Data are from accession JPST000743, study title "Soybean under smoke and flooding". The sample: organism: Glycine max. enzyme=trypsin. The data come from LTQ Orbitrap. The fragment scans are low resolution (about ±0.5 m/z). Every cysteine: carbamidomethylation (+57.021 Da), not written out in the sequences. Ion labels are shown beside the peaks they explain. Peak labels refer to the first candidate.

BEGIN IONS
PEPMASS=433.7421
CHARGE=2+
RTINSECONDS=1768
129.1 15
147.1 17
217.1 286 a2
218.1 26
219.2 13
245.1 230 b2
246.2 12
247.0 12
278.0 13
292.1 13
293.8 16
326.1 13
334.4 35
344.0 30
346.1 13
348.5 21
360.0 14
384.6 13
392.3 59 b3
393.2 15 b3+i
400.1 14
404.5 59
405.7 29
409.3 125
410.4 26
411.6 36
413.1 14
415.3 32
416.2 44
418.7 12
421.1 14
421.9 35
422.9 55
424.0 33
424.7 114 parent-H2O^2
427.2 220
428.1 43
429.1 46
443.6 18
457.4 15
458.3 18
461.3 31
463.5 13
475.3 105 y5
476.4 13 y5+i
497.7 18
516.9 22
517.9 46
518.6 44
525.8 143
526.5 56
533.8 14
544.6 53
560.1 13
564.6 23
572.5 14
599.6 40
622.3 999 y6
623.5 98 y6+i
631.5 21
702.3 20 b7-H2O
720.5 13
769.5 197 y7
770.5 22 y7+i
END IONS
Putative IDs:
1. PFFASGLK - 0.60
2. PFFASVAK - 0.15
3. another sequence or form - 0.25